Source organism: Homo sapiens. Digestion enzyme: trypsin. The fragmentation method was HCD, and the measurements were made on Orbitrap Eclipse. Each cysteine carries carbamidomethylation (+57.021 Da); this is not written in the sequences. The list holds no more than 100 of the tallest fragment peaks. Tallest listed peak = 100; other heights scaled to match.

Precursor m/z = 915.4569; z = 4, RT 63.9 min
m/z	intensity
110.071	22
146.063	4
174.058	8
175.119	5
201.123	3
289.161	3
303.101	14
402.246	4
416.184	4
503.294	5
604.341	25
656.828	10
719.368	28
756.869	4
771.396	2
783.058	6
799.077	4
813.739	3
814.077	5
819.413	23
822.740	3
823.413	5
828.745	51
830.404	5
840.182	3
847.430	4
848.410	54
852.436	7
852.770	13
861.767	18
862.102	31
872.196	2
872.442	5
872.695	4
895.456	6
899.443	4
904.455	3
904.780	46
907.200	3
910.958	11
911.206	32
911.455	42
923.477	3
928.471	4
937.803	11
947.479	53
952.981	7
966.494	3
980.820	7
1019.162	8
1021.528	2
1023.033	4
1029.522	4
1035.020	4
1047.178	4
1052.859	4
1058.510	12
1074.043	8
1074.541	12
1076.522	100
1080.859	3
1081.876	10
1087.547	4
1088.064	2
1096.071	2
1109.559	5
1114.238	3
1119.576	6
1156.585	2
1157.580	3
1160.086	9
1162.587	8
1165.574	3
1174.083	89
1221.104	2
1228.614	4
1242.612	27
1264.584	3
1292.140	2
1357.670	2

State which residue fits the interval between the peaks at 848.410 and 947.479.
A gap of 99.069 fits valine (V), residue mass 99.068.

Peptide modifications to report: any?
Modified: yes (acetylation on the N-terminus).

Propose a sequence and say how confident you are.
[Acetyl]-MELSAEYLREKLQRDLEAEHVEVEDTTLNR
Probability: 0.99
Could also be: none

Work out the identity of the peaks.
110.071 -> imm(H), 146.063 -> a1, 174.058 -> b1, 175.119 -> y1, 201.123 -> internal LS, 289.161 -> y2, 303.101 -> b2, 402.246 -> y3, 416.184 -> b3, 503.294 -> y4, 604.341 -> y5, 656.828 -> y11²⁺, 719.368 -> y6, 756.869 -> y13²⁺, 783.058 -> b19³⁺, 799.077 -> y20³⁺, 828.745 -> b20³⁺, 830.404 -> y7-H2O, 848.410 -> y7, 861.767 -> b21³⁺, 862.102 -> b21³⁺ isotope, 872.196 -> y29⁴⁺, 872.442 -> y29⁴⁺ isotope, 872.695 -> y29⁴⁺ 2nd isotope, 904.780 -> b22³⁺, 910.958 -> p-H2O⁴⁺, 911.206 -> p-NH3⁴⁺, 911.455 -> p-NH3⁴⁺ isotope, 937.803 -> b23³⁺, 947.479 -> y8, 952.981 -> b15²⁺, 980.820 -> b24³⁺, 1019.162 -> b25³⁺, 1058.510 -> y9-H2O, 1074.043 -> b17²⁺, 1074.541 -> b17²⁺ isotope, 1076.522 -> y9, 1081.876 -> y27³⁺, 1109.559 -> b18²⁺, 1119.576 -> y28³⁺, 1157.580 -> y10-H2O, 1162.587 -> y29³⁺, 1165.574 -> b19-NH3²⁺, 1174.083 -> b19²⁺, 1242.612 -> b20²⁺, 1264.584 -> b10, 1292.140 -> b21²⁺